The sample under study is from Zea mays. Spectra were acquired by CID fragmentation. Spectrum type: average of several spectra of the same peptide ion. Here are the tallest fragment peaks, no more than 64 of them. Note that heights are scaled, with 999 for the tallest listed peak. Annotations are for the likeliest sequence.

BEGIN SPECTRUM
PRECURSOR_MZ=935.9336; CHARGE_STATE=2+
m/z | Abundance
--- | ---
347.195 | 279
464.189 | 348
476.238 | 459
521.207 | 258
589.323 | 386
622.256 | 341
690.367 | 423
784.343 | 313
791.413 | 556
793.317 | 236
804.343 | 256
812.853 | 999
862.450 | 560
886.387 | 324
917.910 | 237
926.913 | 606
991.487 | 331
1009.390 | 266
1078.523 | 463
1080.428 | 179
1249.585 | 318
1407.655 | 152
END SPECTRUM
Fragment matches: 347.195 (y3) | 464.189 (b4) | 476.238 (y4) | 521.207 (b5) | 589.323 (y5) | 622.256 (b6) | 690.367 (y6) | 784.343 (y15++) | 791.413 (y7) | 793.317 (b8) | 804.343 (y16-NH3++) | 812.853 (y16++) | 862.450 (y8) | 886.387 (y17++) | 926.913 (precursor-H2O++) | 991.487 (y9) | 1009.390 (b10) | 1078.523 (y10) | 1080.428 (b11) | 1249.585 (y12) | 1407.655 (y14)
Proposed sequence: VFGC[+57.0215]GTGNSEATTLEATR
Estimated confidence: near certain
Mods: carbamidomethylation on C4
Chemical formula: C76H123N23O30S
Explained intensity: 97%
Backbone bonds with an ion: 14 of 17